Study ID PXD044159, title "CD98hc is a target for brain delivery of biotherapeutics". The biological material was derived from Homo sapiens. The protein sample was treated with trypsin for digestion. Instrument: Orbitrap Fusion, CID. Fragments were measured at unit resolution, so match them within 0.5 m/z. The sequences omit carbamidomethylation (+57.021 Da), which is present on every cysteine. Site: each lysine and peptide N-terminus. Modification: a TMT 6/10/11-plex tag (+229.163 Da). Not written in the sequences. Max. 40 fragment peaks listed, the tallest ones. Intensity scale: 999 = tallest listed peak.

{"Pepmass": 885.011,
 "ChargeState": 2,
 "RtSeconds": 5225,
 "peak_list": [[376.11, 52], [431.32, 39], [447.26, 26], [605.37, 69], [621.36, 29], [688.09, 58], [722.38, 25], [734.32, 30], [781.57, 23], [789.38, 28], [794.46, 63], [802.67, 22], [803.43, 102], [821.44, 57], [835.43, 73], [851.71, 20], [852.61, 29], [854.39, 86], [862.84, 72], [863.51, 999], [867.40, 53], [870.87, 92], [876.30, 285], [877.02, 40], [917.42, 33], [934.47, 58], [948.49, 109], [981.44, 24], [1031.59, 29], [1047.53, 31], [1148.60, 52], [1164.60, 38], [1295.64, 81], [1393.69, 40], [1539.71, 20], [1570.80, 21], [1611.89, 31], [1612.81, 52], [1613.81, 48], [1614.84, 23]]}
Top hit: SR(cit)FTVLTESAAK [highly likely]
Bonds covered: 9 of 11 | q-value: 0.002 | From protein: Neurofilament light polypeptide (NEFL, P07196) | Residues: 282-293 | Protein's organism: Homo sapiens | Residues whose order the peaks leave open: S1-R2, S9-A10
Fragment assignments:
376.11  y(1)
447.26  y(2)
605.37  y(4)
621.36  b(3)
722.38  b(4)
734.32  y(5)
803.43  b(5)-H2O
821.44  b(5)
835.43  y(6)
876.30  parent-H2O²⁺
917.42  b(6)-NH3
934.47  b(6)
948.49  y(7)
1047.53  y(8)
1148.60  y(9)
1164.60  b(8)
1295.64  y(10)
1393.69  b(11)